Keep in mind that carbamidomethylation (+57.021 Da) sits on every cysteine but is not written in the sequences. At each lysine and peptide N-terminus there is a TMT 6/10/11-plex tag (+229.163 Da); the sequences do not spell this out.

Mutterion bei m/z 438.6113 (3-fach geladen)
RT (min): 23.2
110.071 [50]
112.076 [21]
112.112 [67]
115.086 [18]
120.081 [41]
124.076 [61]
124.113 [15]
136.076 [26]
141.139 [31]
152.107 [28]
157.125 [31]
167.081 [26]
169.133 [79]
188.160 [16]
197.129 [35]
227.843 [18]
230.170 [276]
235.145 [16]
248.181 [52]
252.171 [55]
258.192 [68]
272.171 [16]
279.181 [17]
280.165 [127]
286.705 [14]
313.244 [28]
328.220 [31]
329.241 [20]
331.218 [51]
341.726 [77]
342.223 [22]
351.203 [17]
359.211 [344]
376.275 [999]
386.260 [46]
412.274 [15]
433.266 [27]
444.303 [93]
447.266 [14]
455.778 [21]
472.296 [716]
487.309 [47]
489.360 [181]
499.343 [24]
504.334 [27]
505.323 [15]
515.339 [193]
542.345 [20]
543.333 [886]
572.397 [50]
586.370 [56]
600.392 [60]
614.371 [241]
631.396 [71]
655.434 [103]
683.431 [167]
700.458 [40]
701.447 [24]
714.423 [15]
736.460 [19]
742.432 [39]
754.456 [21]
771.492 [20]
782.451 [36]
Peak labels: 169.133 [internal T[Dehydrated]I-CO], 197.129 [internal T[Dehydrated]I], 230.170 [cleaved tag], 286.705 [y3(2+)], 331.218 [a1], 341.726 [y4-H2O(2+)], 359.211 [b1], 376.275 [y1], 444.303 [a2], 472.296 [b2], 489.360 [y2], 515.339 [a3], 543.333 [b3], 572.397 [y3], 614.371 [b4], 683.431 [y4-NH3], 700.458 [y4], 742.432 [b5], 771.492 [y5]
Proposed sequence: ELAAQT[Dehydrated]IK
Probability: 90%
Other contenders: none
Modified residues: dehydration on T6
Monoisotopic mass: 1312.8120 Da
Intensity explained: 74%
Bonds covered: 7 of 7
Source protein: Inter-alpha-trypsin inhibitor heavy chain H1 (ITIH1, P19827)
Position in protein: 215-222
Observed mass: 1312.812 Da
Order not fixed by the main ion series: none

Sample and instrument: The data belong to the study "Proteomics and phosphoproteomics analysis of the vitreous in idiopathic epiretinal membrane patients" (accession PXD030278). The sample was sourced from Homo sapiens. Sample conditions: material: vitreous humor. Cleavage enzyme: trypsin. Instrument: Orbitrap Exploris 480 (fragmentation by HCD).